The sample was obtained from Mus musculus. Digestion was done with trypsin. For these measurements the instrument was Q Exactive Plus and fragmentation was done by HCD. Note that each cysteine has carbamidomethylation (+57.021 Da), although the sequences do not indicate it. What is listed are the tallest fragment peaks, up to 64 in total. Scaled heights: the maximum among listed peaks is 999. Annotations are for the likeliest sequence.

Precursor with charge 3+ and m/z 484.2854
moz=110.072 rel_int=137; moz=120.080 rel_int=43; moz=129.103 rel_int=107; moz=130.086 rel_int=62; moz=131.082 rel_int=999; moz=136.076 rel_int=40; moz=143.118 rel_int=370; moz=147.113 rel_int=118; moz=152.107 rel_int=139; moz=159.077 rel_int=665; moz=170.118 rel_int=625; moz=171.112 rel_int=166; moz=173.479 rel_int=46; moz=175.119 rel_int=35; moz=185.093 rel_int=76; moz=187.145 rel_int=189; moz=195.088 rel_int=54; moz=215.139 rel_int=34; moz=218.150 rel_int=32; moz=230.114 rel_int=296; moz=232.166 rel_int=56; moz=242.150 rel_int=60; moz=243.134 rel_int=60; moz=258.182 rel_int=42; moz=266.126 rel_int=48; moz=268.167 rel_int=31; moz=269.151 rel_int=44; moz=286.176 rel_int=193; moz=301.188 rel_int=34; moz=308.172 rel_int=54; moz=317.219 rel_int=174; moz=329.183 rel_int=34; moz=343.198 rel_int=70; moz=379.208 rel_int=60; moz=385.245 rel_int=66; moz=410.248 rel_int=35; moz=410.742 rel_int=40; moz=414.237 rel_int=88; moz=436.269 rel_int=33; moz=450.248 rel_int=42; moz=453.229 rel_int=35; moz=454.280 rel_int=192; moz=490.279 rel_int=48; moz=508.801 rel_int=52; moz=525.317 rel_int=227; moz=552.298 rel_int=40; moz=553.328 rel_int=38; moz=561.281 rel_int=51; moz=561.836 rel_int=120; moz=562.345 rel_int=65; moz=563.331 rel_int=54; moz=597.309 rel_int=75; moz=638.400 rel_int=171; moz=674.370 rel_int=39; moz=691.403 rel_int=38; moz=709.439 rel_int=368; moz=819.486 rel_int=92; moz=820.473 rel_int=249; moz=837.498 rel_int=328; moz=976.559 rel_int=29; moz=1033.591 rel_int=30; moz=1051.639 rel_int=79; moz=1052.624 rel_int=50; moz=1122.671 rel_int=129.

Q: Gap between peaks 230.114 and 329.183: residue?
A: The gap equals 99.069 and corresponds to valine (V), which has a residue mass of 99.068.

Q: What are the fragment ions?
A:
131.082,a2
159.077,b2
143.118,internal-AV-CO
709.439,y7
837.498,y8
230.114,b3
820.473,y8-NH3
525.317,y5
286.176,internal-AK(hib)
454.280,y4
317.219,y3
638.400,y6
171.112,internal-AV
110.072,imm. H
1122.671,y10
561.836,y10^2
147.113,y1
129.103,y1-H2O
414.237,internal-AK(hib)Q
1051.639,y9
343.198,internal-K(hib)Q
385.245,internal-VAK(hib)
130.086,y1-NH3
242.150,internal-AAV
379.208,internal-LAHG
308.172,internal-HGL
195.088,internal-HG
490.279,b10-H2O^2
266.126,internal-AHG
258.182,internal-AK(hib)-CO
410.742,y8-NH3^2
553.328,y10-NH3^2
301.188,a4
329.183,b4
436.269,y4-H2O

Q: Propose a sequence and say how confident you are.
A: SAAVAK(hib)QALAHGLK (confidence 0.90)

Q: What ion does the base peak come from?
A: You are looking at a2 at m/z 131.082, which corresponds to the first 2 residues (SA), charge 1+, minus CO.

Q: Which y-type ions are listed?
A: y1, y3, y4, y5, y6, y7, y8, y9 and y10.